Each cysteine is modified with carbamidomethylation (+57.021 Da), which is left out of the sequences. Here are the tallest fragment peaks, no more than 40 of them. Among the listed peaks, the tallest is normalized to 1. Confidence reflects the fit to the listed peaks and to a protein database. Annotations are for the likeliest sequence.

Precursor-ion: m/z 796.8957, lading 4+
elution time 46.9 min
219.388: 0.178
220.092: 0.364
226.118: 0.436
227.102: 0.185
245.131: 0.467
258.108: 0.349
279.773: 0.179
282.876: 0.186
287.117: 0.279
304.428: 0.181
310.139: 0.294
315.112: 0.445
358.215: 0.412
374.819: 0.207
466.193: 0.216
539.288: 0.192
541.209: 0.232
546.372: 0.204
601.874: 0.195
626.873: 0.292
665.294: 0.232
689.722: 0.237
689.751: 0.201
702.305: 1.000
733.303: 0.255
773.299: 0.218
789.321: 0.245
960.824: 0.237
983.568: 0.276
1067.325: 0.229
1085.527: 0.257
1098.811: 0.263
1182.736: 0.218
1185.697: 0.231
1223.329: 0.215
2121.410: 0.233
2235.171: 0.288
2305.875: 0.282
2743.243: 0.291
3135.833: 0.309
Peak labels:
- 220.09: y2 +SN
- 702.31: y6
- 245.13: b2 +MI
- 358.22: b3 +I
- 983.57: b10
- 626.87: b13++ +LGV
- 315.11: int(PGC)
- 541.21: int(PGCPE)
- 733.30: int(PETFEE)
Interpretation: MIIIAQGKGALGVAIPGCPETFEEPQEQSN
Match confidence: tentative, 60%

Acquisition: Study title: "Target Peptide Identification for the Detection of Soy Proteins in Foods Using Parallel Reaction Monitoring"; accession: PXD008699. Species: Glycine max. Sample details: material: seed (soy ingredient); extract: Tris-HCl urea DTT PVPP buffer, tryptic digest. Digestion protease: trypsin. Acquired on Q Exactive with HCD.